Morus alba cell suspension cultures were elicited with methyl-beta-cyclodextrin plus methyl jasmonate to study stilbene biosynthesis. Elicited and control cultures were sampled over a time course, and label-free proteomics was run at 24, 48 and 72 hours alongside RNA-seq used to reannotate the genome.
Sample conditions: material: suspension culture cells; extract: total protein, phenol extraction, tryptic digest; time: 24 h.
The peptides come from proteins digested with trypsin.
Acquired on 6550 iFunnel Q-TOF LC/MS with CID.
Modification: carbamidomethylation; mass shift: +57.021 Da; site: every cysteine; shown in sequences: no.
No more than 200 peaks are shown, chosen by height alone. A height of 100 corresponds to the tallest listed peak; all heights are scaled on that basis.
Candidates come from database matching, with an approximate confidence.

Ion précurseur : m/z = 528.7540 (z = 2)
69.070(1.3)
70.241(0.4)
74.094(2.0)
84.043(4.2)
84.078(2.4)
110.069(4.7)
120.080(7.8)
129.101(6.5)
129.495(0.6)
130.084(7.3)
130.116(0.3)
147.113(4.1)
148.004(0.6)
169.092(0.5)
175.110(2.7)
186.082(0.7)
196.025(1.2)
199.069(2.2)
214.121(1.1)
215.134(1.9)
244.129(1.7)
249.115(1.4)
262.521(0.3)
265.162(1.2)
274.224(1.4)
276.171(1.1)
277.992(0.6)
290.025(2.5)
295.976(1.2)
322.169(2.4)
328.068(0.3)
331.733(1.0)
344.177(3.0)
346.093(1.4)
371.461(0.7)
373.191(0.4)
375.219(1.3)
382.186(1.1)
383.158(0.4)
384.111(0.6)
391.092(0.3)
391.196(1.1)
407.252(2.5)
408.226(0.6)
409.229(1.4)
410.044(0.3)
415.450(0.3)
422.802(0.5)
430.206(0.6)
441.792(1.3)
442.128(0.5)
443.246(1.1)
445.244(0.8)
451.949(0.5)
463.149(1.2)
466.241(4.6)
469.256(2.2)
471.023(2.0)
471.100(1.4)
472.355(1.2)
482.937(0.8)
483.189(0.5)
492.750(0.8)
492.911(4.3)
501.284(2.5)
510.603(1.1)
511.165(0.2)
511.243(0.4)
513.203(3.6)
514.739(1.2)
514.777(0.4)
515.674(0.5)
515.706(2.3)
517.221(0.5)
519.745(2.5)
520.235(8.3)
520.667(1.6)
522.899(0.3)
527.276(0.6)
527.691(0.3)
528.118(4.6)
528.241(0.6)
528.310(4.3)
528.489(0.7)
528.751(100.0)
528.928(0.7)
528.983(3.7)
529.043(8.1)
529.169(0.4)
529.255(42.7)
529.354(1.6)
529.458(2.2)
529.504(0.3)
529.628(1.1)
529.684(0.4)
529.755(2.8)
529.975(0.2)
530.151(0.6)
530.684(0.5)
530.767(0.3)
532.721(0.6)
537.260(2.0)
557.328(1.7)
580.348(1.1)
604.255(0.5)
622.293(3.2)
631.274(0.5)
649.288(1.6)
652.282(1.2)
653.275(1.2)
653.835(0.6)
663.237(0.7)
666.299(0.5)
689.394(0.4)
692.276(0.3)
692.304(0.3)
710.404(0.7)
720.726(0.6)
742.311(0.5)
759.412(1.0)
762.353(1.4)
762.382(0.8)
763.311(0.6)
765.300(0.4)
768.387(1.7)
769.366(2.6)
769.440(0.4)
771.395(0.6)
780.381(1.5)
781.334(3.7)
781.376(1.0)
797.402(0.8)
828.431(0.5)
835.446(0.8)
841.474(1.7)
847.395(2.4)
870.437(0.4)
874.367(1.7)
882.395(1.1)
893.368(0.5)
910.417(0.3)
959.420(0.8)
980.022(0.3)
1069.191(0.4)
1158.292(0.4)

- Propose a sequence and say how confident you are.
  1. KFEDENFK - near certain, 99%

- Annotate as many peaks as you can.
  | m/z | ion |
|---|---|
| 84.04 | immonium E-18 |
| 120.08 | immonium F |
| 129.10 | y1-18 |
| 130.08 | y1-17 |
| 147.11 | y1 |
| 276.17 | b2 |
| 391.20 | y3-17 |
| 408.23 | y3 |
| 519.75 | parent-18^2 |
| 520.24 | b4 |
| 528.75 | parent^2 |
| 537.26 | y4 |
| 631.27 | b5-18 |
| 649.29 | b5 |
| 652.28 | y5 |
| 763.31 | b6 |
| 781.33 | y6 |
| 893.37 | b7-17 |